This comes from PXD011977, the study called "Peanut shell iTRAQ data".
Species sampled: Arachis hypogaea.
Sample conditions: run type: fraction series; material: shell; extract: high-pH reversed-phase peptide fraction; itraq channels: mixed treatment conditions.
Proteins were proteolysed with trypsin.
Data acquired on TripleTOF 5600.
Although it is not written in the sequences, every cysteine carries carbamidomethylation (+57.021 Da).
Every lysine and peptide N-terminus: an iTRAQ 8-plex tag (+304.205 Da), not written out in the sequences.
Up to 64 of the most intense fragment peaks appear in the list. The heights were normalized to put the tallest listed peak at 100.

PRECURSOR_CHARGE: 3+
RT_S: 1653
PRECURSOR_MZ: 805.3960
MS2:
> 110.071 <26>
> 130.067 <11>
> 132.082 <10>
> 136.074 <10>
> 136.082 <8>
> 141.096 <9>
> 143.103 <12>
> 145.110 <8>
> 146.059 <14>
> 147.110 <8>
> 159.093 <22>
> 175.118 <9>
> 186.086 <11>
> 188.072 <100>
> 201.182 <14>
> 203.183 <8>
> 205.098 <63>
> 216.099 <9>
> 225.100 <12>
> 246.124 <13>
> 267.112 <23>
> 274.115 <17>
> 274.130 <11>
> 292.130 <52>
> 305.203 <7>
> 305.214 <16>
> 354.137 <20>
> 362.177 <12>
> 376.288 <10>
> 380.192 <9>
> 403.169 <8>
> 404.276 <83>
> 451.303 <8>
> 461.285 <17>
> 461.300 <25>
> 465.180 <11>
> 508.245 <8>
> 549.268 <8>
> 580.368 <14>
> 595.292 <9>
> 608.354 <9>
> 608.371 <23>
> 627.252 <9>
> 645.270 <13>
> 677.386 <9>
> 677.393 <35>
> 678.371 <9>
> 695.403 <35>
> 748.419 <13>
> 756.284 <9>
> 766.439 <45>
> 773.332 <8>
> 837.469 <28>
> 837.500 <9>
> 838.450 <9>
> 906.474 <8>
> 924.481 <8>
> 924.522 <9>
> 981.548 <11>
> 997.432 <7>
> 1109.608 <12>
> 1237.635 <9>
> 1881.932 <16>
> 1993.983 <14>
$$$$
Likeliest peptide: VGFSAASGQQYQSHELQSW
Estimated confidence: 99%
Modified residues: only the fixed ones
Elemental formula: C100[13C]7H156N29[15N]O34
Mass error: +2.3 ppm
Backbone bonds with an ion: 13 of 18
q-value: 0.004
Observed mass: 2413.166 Da
Stretches of unproven order: Y11-E15, L16-Q17
Explained peaks: 110.071 Imm-H, 136.074 Imm-Y, 159.093 Imm-W, 186.086 int. GQ, 205.098 y1, 216.099 int. QS, 225.100 int. SH, 274.115 y2-18, 292.130 y2, 305.214 whole tag, 376.288 a1, 380.192 int. HEL, 404.276 b1, 461.300 b2, 580.368 a3, 608.371 b3, 677.393 b4-18, 695.403 b4, 748.419 b5-18, 766.439 b5, 837.469 b6, 924.522 b7, 981.548 b8, 997.432 y8-17, 1109.608 b9, 1237.635 b10, 1881.932 b15